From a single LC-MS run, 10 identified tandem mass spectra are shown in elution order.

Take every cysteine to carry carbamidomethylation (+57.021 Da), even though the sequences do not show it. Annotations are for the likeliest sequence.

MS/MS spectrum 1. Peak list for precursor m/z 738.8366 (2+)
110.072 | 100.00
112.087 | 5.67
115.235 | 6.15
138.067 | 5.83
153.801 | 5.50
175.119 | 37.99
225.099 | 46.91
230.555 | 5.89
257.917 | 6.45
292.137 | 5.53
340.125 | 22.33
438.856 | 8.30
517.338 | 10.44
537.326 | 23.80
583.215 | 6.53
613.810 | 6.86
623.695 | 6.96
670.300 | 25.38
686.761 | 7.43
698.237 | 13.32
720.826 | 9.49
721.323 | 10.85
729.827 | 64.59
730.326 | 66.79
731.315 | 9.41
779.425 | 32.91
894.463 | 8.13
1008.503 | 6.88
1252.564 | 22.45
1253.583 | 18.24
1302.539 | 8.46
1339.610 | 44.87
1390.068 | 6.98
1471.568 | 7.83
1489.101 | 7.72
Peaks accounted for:
- 175.119: y1
- 537.326: y4
- 779.425: y7
- 894.463: y8
- 1008.503: y9
- 1252.564: y11
- 1339.610: y12
- 670.300: y12 2+
- 225.099: b2
- 340.125: b3
- 583.215: b5
- 698.237: b6
- 1302.539: b12
- 729.827: parent-H2O 2+
- 730.326: parent-NH3 2+
- 110.072: immonium H
- 112.087: immonium R-NH3
Match: HSDENDGGQPHKR (99%)
Calculated monoisotopic mass: 1475.6502 Da; Explained intensity: 79%

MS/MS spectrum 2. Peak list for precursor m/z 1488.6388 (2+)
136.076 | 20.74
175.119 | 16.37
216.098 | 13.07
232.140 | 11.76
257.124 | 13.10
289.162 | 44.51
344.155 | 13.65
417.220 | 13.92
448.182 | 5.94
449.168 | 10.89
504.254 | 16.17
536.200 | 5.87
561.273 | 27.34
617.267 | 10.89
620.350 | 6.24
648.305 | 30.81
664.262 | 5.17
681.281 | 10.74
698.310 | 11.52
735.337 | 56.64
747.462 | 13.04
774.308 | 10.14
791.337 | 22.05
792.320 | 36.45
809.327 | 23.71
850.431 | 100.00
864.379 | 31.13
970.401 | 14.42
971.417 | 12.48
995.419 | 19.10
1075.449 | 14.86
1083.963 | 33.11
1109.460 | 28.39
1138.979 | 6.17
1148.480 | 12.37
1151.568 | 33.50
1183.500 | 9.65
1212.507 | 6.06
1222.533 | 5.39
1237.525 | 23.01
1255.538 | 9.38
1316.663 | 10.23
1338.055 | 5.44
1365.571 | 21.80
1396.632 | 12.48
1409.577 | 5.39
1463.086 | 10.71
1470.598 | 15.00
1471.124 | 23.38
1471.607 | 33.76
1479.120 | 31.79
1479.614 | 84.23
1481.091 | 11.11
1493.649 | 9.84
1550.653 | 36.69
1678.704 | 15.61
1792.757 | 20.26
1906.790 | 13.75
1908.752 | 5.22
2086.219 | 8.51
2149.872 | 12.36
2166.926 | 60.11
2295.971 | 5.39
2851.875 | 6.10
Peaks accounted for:
- 175.119: y1
- 232.140: y2
- 289.162: y3
- 417.220: y4
- 504.254: y5
- 561.273: y6
- 648.305: y7
- 735.337: y8
- 864.379: y9
- 995.419: y10
- 1109.460: y11
- 1237.525: y12
- 1365.571: y13
- 1493.649: y14
- 1550.653: y15
- 1678.704: y16
- 1792.757: y17
- 1906.790: y18
- 2166.926: y20
- 1083.963: y20 2+
- 1255.538: y23 2+
- 216.098: b2
- 681.281: b6
- 1183.500: b10
- 2149.872: y20-NH3
- 1075.449: y20-NH3 2+
- 1138.979: y21-H2O 2+
- 448.182: b4-H2O
- 449.168: b4-NH3
- 536.200: b5-NH3
- 664.262: b6-NH3
- 791.337: b7-H2O
- 792.320: b7-NH3
- 1479.120: parent-H2O 2+
- 1479.614: parent-NH3 2+
- 257.124: int QQ
- 344.155: int SQQ
- 617.267: int PYNNQ
- 136.076: immonium Y
Match: QSSYSQQPYNNQGQQQNMESSGSQGGR at M+1 (90%)
Calculated monoisotopic mass: 2974.2496 Da; Explained intensity: 68%

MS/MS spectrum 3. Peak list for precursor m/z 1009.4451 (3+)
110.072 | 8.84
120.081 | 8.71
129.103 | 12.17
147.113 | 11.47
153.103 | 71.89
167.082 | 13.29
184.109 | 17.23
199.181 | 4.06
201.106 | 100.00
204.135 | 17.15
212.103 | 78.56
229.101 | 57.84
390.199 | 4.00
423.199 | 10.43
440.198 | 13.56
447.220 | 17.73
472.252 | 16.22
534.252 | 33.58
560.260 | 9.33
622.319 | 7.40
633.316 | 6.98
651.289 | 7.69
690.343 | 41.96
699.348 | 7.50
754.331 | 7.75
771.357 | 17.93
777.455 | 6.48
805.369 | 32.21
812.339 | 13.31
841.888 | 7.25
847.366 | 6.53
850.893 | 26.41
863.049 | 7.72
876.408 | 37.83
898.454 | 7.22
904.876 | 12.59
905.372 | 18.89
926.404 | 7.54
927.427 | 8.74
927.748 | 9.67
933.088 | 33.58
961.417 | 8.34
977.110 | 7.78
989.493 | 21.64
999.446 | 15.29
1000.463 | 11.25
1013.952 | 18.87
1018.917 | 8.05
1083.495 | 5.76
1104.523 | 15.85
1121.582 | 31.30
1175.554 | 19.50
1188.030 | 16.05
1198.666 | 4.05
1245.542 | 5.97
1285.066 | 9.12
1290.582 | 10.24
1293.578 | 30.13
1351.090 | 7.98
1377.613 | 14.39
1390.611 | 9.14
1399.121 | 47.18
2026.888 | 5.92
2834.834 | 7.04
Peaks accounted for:
- 147.113: y1
- 204.135: y2
- 390.199: y4
- 447.220: y5
- 534.252: y6
- 633.316: y7
- 690.343: y8
- 805.369: y9
- 876.408: y10
- 989.493: y11
- 1104.523: y12
- 1175.554: y13
- 1290.582: y14
- 1377.613: y15
- 2026.888: y22
- 1013.952: y22 2+
- 1188.030: y25 2+
- 1293.578: y27 2+
- 1399.121: y29 2+
- 933.088: y29 3+
- 229.101: b2
- 440.198: b4
- 651.289: b6
- 999.446: b9
- 961.417: b19 2+
- 1018.917: b20 2+
- 129.103: y1-H2O
- 754.331: y16-NH3 2+
- 1285.066: y27-NH3 2+
- 1390.611: y29-NH3 2+
- 201.106: a2
- 184.109: int PN-CO
- 212.103: int PN
- 423.199: int PNPN
- 560.260: int PNPNH
- 110.072: immonium H
- 120.081: immonium F
Match: PMPNPNPNHPSSSGSFSDADLADGVSGGEGK at M+1 (90%)
Calculated monoisotopic mass: 3024.3156 Da; Explained intensity: 70%

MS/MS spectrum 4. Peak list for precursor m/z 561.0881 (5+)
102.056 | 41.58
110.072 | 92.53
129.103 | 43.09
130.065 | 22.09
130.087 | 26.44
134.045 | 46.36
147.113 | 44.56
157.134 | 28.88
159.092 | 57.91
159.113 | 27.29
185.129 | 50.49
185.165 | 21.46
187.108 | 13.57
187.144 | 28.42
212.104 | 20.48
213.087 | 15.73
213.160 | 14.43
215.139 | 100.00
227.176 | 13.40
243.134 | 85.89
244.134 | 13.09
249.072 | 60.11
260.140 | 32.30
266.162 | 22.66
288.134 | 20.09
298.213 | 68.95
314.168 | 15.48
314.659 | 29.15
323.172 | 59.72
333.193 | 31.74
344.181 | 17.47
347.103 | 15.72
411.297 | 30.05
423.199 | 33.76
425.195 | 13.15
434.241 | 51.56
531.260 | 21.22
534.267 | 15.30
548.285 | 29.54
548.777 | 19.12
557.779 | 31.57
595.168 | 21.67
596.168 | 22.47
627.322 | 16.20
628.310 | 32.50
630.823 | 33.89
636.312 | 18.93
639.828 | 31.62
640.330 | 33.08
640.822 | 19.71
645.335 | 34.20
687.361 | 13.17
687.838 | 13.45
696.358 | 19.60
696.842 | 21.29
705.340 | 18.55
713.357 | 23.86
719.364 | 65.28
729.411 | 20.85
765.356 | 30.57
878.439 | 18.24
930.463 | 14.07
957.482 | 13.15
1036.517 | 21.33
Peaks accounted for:
- 147.113: y1
- 333.193: y2
- 434.241: y3
- 548.285: y4
- 645.335: y5
- 323.172: y5 2+
- 930.463: y8
- 534.267: y9 2+
- 640.822: y11 2+
- 705.340: y12 2+
- 243.134: b2
- 344.181: b3
- 639.828: b11 2+
- 719.364: b19 3+
- 129.103: y1-H2O
- 130.087: y1-NH3
- 531.260: y4-NH3
- 627.322: y5-H2O
- 628.310: y5-NH3
- 314.168: y5-H2O 2+
- 314.659: y5-NH3 2+
- 630.823: b11-H2O 2+
- 687.361: b12-H2O 2+
- 215.139: a2
- 212.104: int PN
- 213.087: int PD
- 260.140: int TW-CO
- 266.162: int HK
- 288.134: int TW
- 423.199: int HGLD
- 425.195: int TWH
- 102.056: immonium E
- 110.072: immonium H
- 159.092: immonium W
- 640.330: b11 2+ M+1
Match: IETWHKPDLGTLENVHGLDPNTWK at M+1 (90%)
Calculated monoisotopic mass: 2799.3980 Da; Explained intensity: 62%

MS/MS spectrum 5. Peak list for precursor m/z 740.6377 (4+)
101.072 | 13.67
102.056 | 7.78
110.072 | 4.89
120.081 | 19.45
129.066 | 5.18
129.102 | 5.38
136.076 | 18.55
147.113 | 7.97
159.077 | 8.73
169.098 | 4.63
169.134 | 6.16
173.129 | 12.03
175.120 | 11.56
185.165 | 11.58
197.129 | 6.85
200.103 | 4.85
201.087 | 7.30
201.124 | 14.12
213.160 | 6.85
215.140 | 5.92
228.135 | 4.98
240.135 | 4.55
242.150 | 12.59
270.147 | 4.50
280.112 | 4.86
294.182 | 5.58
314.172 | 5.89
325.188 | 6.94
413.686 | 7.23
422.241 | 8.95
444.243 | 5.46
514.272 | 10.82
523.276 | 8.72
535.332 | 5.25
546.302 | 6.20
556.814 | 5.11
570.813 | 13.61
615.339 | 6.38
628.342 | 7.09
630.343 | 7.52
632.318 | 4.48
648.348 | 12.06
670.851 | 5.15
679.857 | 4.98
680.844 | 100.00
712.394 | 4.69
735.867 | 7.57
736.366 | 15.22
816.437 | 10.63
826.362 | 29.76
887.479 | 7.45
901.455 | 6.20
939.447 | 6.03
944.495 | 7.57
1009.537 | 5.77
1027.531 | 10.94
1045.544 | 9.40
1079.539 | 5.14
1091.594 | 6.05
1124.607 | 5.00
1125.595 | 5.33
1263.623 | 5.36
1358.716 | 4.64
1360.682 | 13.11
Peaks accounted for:
- 175.120: y1
- 826.362: y7
- 413.686: y7 2+
- 939.447: y8
- 1263.623: y11
- 632.318: y11 2+
- 1360.682: y12
- 680.844: y12 2+
- 901.455: y16 2+
- 648.348: b6
- 816.437: b8
- 887.479: b9
- 444.243: b9 2+
- 944.495: b10
- 1045.544: b11
- 523.276: b11 2+
- 615.339: b13 2+
- 1358.716: b14
- 679.857: b14 2+
- 735.867: y13-H2O 2+
- 630.343: b6-H2O
- 1027.531: b11-H2O
- 514.272: b11-H2O 2+
- 570.813: b12-H2O 2+
- 670.851: b14-H2O 2+
- 129.066: int AG
- 159.077: int GT
- 169.098: int PA
- 169.134: int PV-CO
- 197.129: int PV
- 200.103: int AAG
- 201.087: int AE
- 215.140: int TL
- 228.135: int VQ
- 240.135: int PAA
- 242.150: int LQ
- 294.182: int PPV
- 314.172: int LAE
- 325.188: int PVQ
- 422.241: int QPPV
- 101.072: immonium Q
- 102.056: immonium E
- 110.072: immonium H
- 120.081: immonium F
Match: RSFLGSPAAGTLAELQPPVQLPAEGCHR (90%)
Calculated monoisotopic mass: 2958.5134 Da; Explained intensity: 75%

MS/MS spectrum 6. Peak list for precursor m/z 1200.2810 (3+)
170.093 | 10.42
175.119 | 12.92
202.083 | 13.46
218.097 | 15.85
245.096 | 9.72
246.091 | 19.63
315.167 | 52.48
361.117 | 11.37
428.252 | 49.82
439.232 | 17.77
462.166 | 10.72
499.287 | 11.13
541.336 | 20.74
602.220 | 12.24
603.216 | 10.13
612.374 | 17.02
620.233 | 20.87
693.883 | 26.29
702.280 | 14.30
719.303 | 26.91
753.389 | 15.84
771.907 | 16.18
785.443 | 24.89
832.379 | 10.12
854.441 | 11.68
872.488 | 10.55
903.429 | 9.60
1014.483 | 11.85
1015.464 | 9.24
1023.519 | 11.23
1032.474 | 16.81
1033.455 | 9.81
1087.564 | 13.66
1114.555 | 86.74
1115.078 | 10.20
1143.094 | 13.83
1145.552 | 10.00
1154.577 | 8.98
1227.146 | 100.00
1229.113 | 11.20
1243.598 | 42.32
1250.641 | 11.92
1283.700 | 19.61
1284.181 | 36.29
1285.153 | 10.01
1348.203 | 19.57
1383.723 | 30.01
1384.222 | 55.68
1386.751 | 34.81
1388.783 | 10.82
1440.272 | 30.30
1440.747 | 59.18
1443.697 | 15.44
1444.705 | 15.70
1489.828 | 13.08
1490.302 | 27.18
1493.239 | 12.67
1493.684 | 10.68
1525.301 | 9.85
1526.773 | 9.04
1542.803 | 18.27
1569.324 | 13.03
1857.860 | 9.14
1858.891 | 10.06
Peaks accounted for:
- 785.443: y7
- 872.488: y8
- 1087.564: y10
- 1250.641: y11
- 1143.094: y21 2+
- 1227.146: y23 2+
- 1283.700: y24 2+
- 1348.203: y25 2+
- 1383.723: y26 2+
- 1440.272: y27 2+
- 1525.301: y29 2+
- 246.091: b2
- 361.117: b3
- 462.166: b4
- 620.233: b6
- 719.303: b7
- 832.379: b8
- 903.429: b9
- 1032.474: b10
- 1145.552: b11
- 602.220: b6-H2O
- 603.216: b6-NH3
- 702.280: b7-NH3
- 218.097: a2
- 1384.222: y26 2+ M+1
Match: NMDTSAVLAEIPAGPGREPVQTLYSQSPALELDK at M+1 (90%)
Calculated monoisotopic mass: 3596.8032 Da; Explained intensity: 40%

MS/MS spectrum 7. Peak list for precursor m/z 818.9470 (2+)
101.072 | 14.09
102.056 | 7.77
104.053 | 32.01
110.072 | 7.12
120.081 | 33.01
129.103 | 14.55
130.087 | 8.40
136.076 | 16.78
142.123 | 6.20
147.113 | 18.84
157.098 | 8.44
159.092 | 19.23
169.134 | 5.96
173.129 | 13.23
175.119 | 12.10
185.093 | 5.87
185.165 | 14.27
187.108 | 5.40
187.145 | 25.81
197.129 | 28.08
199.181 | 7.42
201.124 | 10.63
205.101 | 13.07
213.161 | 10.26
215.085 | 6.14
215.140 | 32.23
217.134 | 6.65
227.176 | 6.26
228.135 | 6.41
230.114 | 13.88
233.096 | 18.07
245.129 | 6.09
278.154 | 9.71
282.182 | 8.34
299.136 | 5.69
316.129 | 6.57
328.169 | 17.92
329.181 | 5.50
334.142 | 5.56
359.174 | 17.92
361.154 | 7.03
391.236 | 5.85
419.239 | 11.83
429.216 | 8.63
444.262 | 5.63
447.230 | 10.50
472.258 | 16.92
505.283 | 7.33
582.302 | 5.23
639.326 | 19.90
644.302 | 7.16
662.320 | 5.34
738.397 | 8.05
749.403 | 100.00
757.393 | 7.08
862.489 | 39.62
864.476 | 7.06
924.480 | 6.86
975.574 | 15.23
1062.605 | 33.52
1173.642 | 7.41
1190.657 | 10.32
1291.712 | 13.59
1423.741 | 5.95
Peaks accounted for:
- 147.113: y1
- 278.154: y2
- 391.236: y3
- 505.283: y4
- 749.403: y6
- 862.489: y7
- 975.574: y8
- 1062.605: y9
- 1190.657: y10
- 1291.712: y11
- 215.140: b2
- 447.230: b4
- 662.320: b6
- 129.103: y1-H2O
- 130.087: y1-NH3
- 1173.642: y10-NH3
- 197.129: b2-H2O
- 328.169: b3-H2O
- 429.216: b4-H2O
- 757.393: b7-H2O
- 187.145: a2
- 173.129: int SI-CO
- 199.181: int II-CO
- 201.124: int SI
- 205.101: int TM-CO
- 215.085: int TM-H2O
- 217.134: int PF-CO
- 227.176: int II
- 228.135: int NL
- 230.114: int TQ
- 233.096: int TM
- 245.129: int PF
- 329.181: int QSI
- 334.142: int TMT
- 359.174: int PFN
- 361.154: int MTQ
- 472.258: int IPFN
- 101.072: immonium Q
- 104.053: immonium M
- 120.081: immonium F
Match: ITMTQSIIPFNLMK (99%)
Calculated monoisotopic mass: 1635.8728 Da; Explained intensity: 75%

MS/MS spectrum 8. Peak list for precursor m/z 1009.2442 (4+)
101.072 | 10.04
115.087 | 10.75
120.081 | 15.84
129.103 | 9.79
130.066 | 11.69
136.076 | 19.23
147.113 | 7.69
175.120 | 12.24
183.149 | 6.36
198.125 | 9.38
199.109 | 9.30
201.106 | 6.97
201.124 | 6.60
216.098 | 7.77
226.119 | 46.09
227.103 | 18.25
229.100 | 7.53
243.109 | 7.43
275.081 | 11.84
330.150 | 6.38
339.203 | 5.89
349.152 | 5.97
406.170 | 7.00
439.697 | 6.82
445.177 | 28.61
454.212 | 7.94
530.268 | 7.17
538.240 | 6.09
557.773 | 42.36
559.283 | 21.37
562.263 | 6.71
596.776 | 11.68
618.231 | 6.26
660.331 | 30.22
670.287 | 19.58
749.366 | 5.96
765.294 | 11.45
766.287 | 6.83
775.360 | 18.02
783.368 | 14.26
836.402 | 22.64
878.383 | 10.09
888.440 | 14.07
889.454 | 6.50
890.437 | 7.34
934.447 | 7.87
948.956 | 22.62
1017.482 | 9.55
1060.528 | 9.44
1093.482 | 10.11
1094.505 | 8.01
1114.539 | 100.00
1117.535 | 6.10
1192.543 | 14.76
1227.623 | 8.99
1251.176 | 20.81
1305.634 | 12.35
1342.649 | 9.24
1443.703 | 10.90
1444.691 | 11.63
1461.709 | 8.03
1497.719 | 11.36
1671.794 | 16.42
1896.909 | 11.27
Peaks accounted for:
- 175.120: y1
- 559.283: y5
- 660.331: y6
- 775.360: y7
- 888.440: y8
- 1017.482: y9
- 1114.539: y10
- 557.773: y10 2+
- 1227.623: y11
- 1342.649: y12
- 1443.703: y13
- 1671.794: y15
- 836.402: y15 2+
- 1896.909: y17
- 948.956: y17 2+
- 275.081: b2
- 618.231: b5
- 765.294: b6
- 878.383: b7
- 1093.482: b9
- 1192.543: b10
- 1305.634: b11
- 1461.709: b13
- 1444.691: b13-NH3
- 198.125: int PQ-CO
- 199.109: int TP
- 201.106: int PM-CO
- 201.124: int LS
- 216.098: int SQ
- 226.119: int PQ
- 227.103: int PE
- 229.100: int PM
- 243.109: int QN
- 330.150: int PMT
- 339.203: int IPQ
- 349.152: int NYA
- 406.170: int QNY
- 445.177: int PMTD
- 454.212: int PQPM
- 670.287: int PQPMTD
- 101.072: immonium Q
- 120.081: immonium F
- 136.076: immonium Y
Match: NCTQNFLSQVLGVQNYASIPQPMTDLPELDTPESAR (99%)
Calculated monoisotopic mass: 4032.9197 Da; Explained intensity: 79%

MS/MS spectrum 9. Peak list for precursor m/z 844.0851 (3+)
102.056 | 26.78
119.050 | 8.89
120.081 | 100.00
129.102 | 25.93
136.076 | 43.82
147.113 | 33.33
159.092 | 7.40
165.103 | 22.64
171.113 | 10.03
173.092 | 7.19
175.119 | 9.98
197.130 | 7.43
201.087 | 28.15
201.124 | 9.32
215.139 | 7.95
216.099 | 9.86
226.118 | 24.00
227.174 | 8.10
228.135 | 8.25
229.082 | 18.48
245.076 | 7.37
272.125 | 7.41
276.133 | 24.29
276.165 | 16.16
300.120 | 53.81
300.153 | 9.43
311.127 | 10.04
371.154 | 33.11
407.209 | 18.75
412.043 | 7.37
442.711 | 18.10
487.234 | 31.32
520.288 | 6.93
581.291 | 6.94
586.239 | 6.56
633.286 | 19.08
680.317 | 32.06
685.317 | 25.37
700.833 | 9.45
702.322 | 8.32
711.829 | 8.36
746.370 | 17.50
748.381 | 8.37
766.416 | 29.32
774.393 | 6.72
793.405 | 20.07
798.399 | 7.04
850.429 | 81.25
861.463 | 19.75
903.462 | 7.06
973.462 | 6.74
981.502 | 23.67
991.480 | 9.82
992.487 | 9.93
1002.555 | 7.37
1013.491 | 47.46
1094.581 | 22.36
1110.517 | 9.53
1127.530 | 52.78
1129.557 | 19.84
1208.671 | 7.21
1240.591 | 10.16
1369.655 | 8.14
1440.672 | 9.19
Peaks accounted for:
- 175.119: y1
- 276.165: y2
- 407.209: y3
- 520.288: y4
- 680.317: y5
- 793.405: y6
- 850.429: y7
- 1013.491: y8
- 1127.530: y9
- 1369.655: y11
- 1440.672: y12
- 276.133: b2
- 633.286: b5
- 746.370: b6
- 991.480: b9
- 1110.517: y9-NH3
- 973.462: b9-H2O
- 171.113: int AV
- 173.092: int AE-CO
- 201.087: int AE
- 201.124: int IS
- 227.174: int LI
- 228.135: int LN
- 245.076: int ED
- 300.153: int VAE
- 102.056: immonium E
- 120.081: immonium F
- 136.076: immonium Y
- 992.487: b9 M+1
Match: FQEDLISSAVAELNYGLCLMTR (99%)
Calculated monoisotopic mass: 2529.2243 Da; Explained intensity: 54%

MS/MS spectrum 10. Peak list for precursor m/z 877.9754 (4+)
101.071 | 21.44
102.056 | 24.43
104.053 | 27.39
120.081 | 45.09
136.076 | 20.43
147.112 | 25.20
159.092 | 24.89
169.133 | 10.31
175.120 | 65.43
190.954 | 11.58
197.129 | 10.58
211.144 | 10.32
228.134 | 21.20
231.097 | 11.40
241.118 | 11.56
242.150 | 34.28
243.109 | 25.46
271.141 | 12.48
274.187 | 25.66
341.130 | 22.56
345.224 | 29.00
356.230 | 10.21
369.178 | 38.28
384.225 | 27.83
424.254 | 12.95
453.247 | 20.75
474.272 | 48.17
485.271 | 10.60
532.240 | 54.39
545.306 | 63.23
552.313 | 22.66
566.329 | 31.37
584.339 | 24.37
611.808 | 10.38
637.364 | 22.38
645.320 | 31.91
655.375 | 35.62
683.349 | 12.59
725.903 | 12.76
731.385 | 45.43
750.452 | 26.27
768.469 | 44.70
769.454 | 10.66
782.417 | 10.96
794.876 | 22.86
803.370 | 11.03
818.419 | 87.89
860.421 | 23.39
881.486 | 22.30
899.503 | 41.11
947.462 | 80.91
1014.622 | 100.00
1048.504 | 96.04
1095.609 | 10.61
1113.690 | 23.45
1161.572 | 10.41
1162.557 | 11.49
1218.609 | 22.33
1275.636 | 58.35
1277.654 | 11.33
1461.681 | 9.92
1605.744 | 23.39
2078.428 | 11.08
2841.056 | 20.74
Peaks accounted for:
- 175.120: y1
- 274.187: y2
- 345.224: y3
- 474.272: y4
- 545.306: y5
- 731.385: y6
- 818.419: y7
- 947.462: y8
- 1048.504: y9
- 1161.572: y10
- 1218.609: y11
- 1275.636: y12
- 1461.681: y14
- 1605.744: y16
- 803.370: y16 2+
- 271.141: b4
- 384.225: b5
- 485.271: b6
- 584.339: b7
- 655.375: b8
- 768.469: b9
- 899.503: b10
- 1095.609: b12
- 794.876: y16-NH3 2+
- 566.329: b7-H2O
- 637.364: b8-H2O
- 750.452: b9-H2O
- 881.486: b10-H2O
- 356.230: a5
- 169.133: int PV-CO
- 197.129: int PV
- 228.134: int LN
- 231.097: int TE
- 242.150: int AGL
- 243.109: int NQ
- 424.254: int PVLN
- 552.313: int PVLNQ
- 101.071: immonium Q
- 102.056: immonium E
- 104.053: immonium M
- 159.092: immonium W
Match: AAAGLTVALMPVLNQVAGLLGSGEGGLTESWAEAVR (99%)
Calculated monoisotopic mass: 3507.8396 Da; Explained intensity: 70%

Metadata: Organism of origin: Homo sapiens. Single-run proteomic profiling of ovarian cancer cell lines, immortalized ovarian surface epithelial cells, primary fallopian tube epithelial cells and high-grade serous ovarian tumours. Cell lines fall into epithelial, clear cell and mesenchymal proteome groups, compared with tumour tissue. Conditions of this sample: material: cell line; strain: TOV112D. The protein sample was treated with trypsin for digestion. The peptide ions were fragmented by HCD.